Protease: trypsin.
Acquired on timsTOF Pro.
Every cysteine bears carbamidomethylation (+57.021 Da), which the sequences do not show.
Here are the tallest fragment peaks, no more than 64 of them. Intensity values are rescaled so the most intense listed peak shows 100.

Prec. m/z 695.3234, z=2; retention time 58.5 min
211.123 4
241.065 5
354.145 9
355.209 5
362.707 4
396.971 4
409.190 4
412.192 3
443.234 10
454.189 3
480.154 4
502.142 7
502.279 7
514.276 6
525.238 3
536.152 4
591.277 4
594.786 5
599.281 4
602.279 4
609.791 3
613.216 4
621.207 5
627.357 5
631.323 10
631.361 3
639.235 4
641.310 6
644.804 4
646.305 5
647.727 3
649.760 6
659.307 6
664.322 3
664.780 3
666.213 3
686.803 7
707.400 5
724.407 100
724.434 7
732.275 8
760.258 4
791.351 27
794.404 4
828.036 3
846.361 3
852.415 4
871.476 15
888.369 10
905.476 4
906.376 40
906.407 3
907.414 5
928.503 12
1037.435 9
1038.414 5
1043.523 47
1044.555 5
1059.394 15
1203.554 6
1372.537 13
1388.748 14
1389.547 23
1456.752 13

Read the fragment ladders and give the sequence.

The precursor m/z of 695.3234 at charge 2+ translates to a neutral mass of 1388.632 Da.

Here is the y series, read from the C-terminus and starting from water plus a proton (19.018):
y? 443.234: +424.216 = a gap (residues unknown)
y? 514.276: +71.042 = A
y? 627.357: +113.081 = L/I
y? 724.407: +97.050 = P
y? 871.476: +147.069 = F
y? 928.503: +57.027 = G
y? 1043.523: +115.020 = D
y? 1203.554: +160.031 = C(+57.02)
Remainder from the last y ion to MH+: 186.09 = W

What the steps support is WCDGFPLA{424.216}; they leave the rest open. L is written for L/I.

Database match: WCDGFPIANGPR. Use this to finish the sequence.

NGPR weighs 424.218, for the gap of 424.216.
The peptide's calculated mass is 1388.630 Da.

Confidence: 99%
Fragment matches: y_4 = 443.234, y_5 = 514.276, y_6 = 627.357, y_7 = 724.407, y_7 2+ = 362.707, y_8 = 871.476, y_9 = 928.503, y_10 = 1043.523, y_11 = 1203.554, y_11 2+ = 602.279, precursor-NH3 2+ = 686.803, int. CDGF = 480.154